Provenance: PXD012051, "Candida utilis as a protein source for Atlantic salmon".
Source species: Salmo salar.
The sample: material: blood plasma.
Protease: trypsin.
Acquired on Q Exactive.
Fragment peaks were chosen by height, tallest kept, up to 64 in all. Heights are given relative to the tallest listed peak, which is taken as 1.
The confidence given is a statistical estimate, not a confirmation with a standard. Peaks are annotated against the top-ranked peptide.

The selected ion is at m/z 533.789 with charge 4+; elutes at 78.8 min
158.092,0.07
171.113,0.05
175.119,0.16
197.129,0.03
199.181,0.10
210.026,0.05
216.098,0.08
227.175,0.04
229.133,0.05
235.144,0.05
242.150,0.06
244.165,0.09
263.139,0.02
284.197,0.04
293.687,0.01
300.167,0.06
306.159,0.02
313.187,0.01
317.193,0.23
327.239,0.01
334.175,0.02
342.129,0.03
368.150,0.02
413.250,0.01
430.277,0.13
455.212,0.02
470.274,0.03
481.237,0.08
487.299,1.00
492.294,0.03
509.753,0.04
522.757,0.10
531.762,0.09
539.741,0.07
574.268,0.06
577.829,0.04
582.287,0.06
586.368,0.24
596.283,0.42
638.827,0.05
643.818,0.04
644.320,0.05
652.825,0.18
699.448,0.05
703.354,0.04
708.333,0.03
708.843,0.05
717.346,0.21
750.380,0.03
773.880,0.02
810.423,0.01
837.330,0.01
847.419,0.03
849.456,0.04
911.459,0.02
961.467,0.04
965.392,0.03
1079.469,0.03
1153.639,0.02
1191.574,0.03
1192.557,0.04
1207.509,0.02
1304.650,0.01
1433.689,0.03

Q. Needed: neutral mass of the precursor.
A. That works out to 2131.127 Da: (m/z − 1.00728) × 4.

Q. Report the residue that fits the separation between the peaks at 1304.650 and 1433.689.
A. The difference is 129.039, which corresponds to glutamate (E), residue mass 129.043.

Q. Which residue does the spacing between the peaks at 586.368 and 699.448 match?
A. Gap: 113.080 | Match: leucine or isoleucine (L/I) | Residue mass: 113.084

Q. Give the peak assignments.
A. y1-17 = 158.092, internal LG = 171.113, y1 = 175.119, a2 = 199.181, internal NT = 216.098, b2 = 227.175, y2-17 = 229.133, internal LGA = 242.150, b3 = 284.197, y6^2+ = 293.687, y3-17 = 300.167, internal GLAA = 313.187, y3 = 317.193, y4-17 = 413.250, y4 = 430.277, y5-17 = 470.274, b9^2+ = 481.237, y5 = 487.299, b5 = 492.294, b10-18^2+ = 522.757, b10^2+ = 531.762, y11-17^2+ = 577.829, y6 = 586.368, b11^2+ = 596.283, b12-18^2+ = 643.818, b12-18^2+ isotope = 644.320, b12^2+ = 652.825, y7 = 699.448, b13^2+ = 717.346, b8 = 847.419, b9 = 961.467, b12 = 1304.650, b13 = 1433.689

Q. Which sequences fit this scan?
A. LLGAHMSHNTELEIVGLAAR 0.99

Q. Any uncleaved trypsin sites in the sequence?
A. Count: 0.

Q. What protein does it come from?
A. Apolipoprotein B-100 isoform X1 (apobb.1, A0A1S3M8X5), residues 1765 to 1784.